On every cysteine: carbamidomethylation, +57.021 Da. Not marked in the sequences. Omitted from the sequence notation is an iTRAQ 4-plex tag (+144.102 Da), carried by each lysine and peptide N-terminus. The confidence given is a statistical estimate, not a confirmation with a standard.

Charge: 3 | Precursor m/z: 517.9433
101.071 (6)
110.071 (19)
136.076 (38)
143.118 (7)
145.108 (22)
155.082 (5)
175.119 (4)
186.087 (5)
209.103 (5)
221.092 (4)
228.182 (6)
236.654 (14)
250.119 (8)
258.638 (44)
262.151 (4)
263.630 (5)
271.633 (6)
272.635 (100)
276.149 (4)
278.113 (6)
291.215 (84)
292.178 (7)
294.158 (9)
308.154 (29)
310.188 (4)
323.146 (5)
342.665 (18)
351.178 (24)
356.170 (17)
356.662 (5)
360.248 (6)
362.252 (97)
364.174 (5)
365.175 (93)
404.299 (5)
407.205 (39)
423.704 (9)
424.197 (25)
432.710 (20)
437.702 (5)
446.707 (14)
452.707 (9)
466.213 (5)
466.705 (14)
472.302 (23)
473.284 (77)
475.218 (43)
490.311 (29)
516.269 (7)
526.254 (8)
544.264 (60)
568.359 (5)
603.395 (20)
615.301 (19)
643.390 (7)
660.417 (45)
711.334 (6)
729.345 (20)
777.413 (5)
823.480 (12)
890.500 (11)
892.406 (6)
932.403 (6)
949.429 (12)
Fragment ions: 272.635 b3^2, 362.252 y2, 365.175 b5^2, 291.215 y1, 473.284 y3-17, 544.264 b3, 660.417 y5, 475.218 b7^2, 407.205 b2, 136.076 Imm-Y, 490.311 y3, 308.154 b4^2, 472.302 y3-18, 145.108 tag ion, 729.345 b5, 603.395 y4, 615.301 b4, 110.071 Imm-H, 356.170 b5-18^2, 466.705 b7-17^2, 446.707 b6^2, 949.429 b7, 823.480 y6, 526.254 b3-18, 250.119 internal NY-28, 516.269 a3, 643.390 y5-17, 292.178 b1, 278.113 internal NY, 892.406 b6, 101.071 Imm-Q, 932.403 b7-17, 711.334 b5-18, 263.630 b3-18^2, 356.662 b5-17^2, 466.213 b7-18^2, 209.103 internal HA, 323.146 internal HAN, 437.702 b6-18^2, 186.087 internal AN, 221.092 internal YG
Putative IDs:
1. FN(deam)HANYGLQAK - 99%
Modifications: deamidation on N2 | Precursor mass error: -0.3 ppm | Matched intensity: 81% | Source protein: Flavin-containing monooxygenase (Gm4846, B2RWH8) | Residues: 265-275

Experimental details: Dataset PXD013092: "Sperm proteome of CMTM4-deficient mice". The sample was obtained from Mus musculus. The proteins underwent trypsin digestion. For these measurements the instrument was Q Exactive.